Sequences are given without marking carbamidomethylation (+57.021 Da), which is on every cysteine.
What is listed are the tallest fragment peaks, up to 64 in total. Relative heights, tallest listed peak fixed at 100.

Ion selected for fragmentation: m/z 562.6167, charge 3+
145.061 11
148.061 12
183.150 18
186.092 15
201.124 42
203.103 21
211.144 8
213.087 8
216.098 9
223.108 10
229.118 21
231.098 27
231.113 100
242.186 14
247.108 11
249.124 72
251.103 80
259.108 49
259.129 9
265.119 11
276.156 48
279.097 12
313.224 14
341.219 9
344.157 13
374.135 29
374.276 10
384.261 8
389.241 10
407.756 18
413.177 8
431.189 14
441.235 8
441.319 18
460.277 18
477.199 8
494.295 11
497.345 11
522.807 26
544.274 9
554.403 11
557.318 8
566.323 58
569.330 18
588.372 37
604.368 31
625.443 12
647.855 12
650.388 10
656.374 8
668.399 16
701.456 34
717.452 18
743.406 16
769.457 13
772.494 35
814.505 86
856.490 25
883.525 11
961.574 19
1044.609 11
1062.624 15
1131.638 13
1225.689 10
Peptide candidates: {"EFDYSGSQAIKALKE": "99%"}
Chemical formula: C75H116N18O26; Theoretical neutral mass: 1684.8308 Da; Precursor error: -1.5 ppm; Explained intensity: 40%; Bond coverage: 11 of 14; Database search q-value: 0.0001; From protein: Multifunctional protein CAD (Cad, B2RQC6); Taxon: Mus musculus; Order taken from the database: E1-D3, S7-Q8
What each peak is:
148.061 y1 +E
276.156 y2 +K
389.241 y3 +L
460.277 y4 +A
588.372 y5 +K
701.456 y6 +I
772.494 y7 +A
494.295 y9²⁺ +SQ
1044.609 y10 +G
522.807 y10²⁺
1131.638 y11 +S
566.323 y11²⁺
647.855 y12²⁺ +Y
259.129 y2-NH3
883.525 y8-NH3
557.318 y11-H2O²⁺
259.108 b2-H2O
374.135 b3-H2O
249.124 a2
313.224 AIK internal
344.157 GSQA internal
384.261 AIKA internal
441.319 KALK internal

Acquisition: MHC-II (I-Ab) complexes were immunoprecipitated with Y-3P antibody, acid-eluted and cleaned by SCX and C18 solid-phase extraction. Bacterial pellets were lysed in SDC and digested with Lys-C/trypsin. Nano-LC C18 reversed phase with positive-mode HCD DDA on a Q Exactive. Enzyme: none (no digestion step). Analysis was carried out on Q Exactive.